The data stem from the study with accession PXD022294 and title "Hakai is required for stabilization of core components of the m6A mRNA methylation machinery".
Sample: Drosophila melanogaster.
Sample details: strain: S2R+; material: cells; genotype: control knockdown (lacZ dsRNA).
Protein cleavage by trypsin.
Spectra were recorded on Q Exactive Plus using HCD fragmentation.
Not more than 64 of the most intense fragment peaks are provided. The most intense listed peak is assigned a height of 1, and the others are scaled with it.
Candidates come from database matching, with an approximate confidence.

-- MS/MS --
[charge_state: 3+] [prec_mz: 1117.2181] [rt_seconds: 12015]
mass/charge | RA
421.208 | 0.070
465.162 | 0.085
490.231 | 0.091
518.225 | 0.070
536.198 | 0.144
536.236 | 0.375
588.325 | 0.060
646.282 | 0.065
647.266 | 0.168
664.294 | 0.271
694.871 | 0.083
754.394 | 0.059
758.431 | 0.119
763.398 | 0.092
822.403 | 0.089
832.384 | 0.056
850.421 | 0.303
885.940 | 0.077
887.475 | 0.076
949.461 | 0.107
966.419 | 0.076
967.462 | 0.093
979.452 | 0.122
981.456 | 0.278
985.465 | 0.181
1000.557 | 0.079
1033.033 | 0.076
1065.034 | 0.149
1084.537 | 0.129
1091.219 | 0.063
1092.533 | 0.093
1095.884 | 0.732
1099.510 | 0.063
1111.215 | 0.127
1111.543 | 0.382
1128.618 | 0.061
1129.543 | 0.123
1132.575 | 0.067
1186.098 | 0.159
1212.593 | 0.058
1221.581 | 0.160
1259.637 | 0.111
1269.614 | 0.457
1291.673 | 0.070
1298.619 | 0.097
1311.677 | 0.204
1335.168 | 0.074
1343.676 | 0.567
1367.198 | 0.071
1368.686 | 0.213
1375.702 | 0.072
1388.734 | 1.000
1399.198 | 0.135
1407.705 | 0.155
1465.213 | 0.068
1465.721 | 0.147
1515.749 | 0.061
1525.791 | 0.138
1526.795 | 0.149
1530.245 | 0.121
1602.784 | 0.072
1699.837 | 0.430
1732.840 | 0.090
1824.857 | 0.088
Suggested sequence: KYEDQPAFLEGTGM(ox)QLHPYQIEGINWLR
Est. probability: 99%
Molecular formula: C152H225N39O45S; Mass error: +2.6 ppm; Explained intensity: 70%; Bonds covered: 15 of 27; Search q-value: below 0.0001; Precursor neutral mass: 3348.632 Da
Assignments:
588.325: y4
758.431: y6
887.475: y7
1000.557: y8
1128.618: y9
1291.673: y10
1388.734: y11
694.871: y11^2
1525.791: y12
763.398: y12^2
1065.034: y18^2
1186.098: y20^2
1259.637: y21^2
1343.676: y23^2
1407.705: y24^2
1465.213: y25^2
421.208: b3
536.236: b4
664.294: b5
832.384: b7
979.452: b8
490.231: b8^2
1092.533: b9
1221.581: b10
1824.857: b16
981.456: b17^2
754.394: y12-18^2
1033.033: y18-64^2
1311.677: y23-64^2
1335.168: y23-17^2
1375.702: y24-64^2
1399.198: y24-17^2
518.225: b4-18
646.282: b5-18
647.266: b5-17
1095.884: p-64^3
1111.215: p-18^3
1111.543: p-17^3
536.198: int YEDQ
1465.721: y25^2 iso1
1526.795: y12 iso1